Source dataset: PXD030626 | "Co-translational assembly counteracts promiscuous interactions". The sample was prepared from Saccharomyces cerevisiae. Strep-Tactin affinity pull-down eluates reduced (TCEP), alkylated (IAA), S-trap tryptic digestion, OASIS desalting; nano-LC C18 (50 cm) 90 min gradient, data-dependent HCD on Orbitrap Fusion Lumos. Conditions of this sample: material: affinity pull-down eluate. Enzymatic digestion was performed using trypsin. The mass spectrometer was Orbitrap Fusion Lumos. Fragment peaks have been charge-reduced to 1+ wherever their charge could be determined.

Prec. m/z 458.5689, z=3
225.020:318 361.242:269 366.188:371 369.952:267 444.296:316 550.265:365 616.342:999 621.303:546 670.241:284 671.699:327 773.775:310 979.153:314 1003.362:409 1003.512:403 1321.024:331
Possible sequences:
* YRTEAHGDVVAR | 90%
Modifications: none
Chemical formula: C58H92N20O19
Theoretical neutral mass: 1372.6848 Da
Error: +0.1 ppm
Intensity explained: 38%
Backbone bonds with an ion: 4 of 11
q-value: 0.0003
Protein: RNA cytidine acetyltransferase (KRE33, P53914)
Residues the ladder does not order: Y1-E4, G7-D8, V9-R12
What each peak is:
444.296 → y4
616.342 → y6
550.265 → b4
621.303 → b5